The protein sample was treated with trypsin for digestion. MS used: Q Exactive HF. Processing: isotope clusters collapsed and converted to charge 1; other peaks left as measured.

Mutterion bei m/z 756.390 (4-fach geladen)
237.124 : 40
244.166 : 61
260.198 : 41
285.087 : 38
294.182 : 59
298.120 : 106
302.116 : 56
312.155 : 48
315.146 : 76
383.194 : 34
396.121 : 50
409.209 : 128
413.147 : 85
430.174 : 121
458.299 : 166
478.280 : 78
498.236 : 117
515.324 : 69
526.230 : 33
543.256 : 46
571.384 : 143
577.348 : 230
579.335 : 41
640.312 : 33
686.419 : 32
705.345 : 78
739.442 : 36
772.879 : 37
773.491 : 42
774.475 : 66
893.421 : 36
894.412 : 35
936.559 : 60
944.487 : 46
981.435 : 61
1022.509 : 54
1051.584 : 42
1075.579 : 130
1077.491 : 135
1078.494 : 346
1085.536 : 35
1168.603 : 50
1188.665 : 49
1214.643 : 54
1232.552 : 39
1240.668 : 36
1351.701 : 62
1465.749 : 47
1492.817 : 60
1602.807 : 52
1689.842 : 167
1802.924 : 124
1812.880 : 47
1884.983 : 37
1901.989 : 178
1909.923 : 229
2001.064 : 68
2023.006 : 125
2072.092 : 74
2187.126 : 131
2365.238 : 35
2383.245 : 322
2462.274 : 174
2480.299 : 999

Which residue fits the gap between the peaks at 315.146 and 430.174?
The residue mass of aspartate (D) is 115.027, which matches the gap of 115.028.

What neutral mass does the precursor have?
It is 3021.531 Da, since (m/z − 1.00728) × 4 gives that value.

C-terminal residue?
Residue: lysine (K).

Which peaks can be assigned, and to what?
- 260.198: y2
- 294.182: int PPV
- 298.120: b2-NH3
- 312.155: int PVD
- 315.146: b2
- 383.194: int PVDA
- 409.209: int PPVD
- 413.147: b3-NH3
- 430.174: b3
- 458.299: y4
- 526.230: b4-NH3
- 543.256: b4
- 571.384: y5
- 640.312: b5
- 936.559: y8
- 1022.509: b9
- 1051.584: y9
- 1214.643: y10
- 1351.701: y11
- 1465.749: y12
- 1602.807: y13
- 1689.842: y14
- 1802.924: y15
- 1884.983: y16-NH3
- 1901.989: y16
- 2001.064: y17
- 2072.092: y18
- 2187.126: y19
- 2365.238: y21-H2O
- 2383.245: y21
- 2462.274: y22-H2O
- 2480.299: y22

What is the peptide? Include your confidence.
1. WQDLPPVDAVVISHNHYDHLDLPTLK - almost certain, 99%